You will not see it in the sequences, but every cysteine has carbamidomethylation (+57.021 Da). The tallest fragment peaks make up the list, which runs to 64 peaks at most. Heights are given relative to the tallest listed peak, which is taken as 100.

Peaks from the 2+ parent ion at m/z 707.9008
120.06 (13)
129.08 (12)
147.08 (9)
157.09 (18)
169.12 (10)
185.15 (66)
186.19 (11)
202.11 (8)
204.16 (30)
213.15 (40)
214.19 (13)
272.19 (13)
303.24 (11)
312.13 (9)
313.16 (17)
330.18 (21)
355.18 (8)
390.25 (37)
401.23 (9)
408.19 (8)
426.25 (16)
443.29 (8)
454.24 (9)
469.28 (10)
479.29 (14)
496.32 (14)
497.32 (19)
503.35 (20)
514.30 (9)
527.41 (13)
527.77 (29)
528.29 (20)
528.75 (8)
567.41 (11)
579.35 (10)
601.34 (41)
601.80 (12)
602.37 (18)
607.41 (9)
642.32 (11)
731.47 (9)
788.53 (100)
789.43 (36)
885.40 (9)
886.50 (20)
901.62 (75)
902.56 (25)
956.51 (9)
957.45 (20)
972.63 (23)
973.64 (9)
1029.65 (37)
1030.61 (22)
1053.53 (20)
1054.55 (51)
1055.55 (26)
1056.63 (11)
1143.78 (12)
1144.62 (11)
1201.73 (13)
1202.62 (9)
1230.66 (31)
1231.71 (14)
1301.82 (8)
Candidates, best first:
  IASNGAIGEVISVGK | 0.99
Mods: none; Precursor mass error: +3.0 ppm; Matched intensity: 56%; From protein: Phosphoglycerate mutase (Nmar_0537, A9A220); Organism: Nitrosopumilus maritimus
Ion assignments:
| m/z | ion |
|---|---|
| 129.08 | y1-H2O |
| 147.08 | y1 |
| 157.09 | a2 |
| 185.15 | b2 |
| 204.16 | y2 |
| 272.19 | b3 |
| 303.24 | y3 |
| 390.25 | y4 |
| 426.25 | b5-NH3 |
| 443.29 | b5 |
| 496.32 | b6-H2O |
| 497.32 | b6-NH3 |
| 503.35 | y5 |
| 514.30 | b6 |
| 602.37 | y6 |
| 731.47 | y7 |
| 788.53 | y8 |
| 789.43 | y8 isotope |
| 901.62 | y9 |
| 902.56 | y9 isotope |
| 972.63 | y10 |
| 973.64 | y10 isotope |
| 1029.65 | y11 |
| 1030.61 | y11 isotope |
| 1143.78 | y12 |
| 1144.62 | y12 isotope |
| 1230.66 | y13 |
| 1231.71 | y13 isotope |
| 1301.82 | y14 |

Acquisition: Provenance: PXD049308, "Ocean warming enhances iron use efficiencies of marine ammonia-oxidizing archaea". Organism of origin: Nitrosopumilus maritimus SCM1. Sample details: strain: SCM1; material: whole cells; medium: trace metal clean medium with 1 mM ammonia. Digestion: trypsin. These spectra were measured on Orbitrap Fusion. The fragment scans are low resolution (about ±0.5 m/z).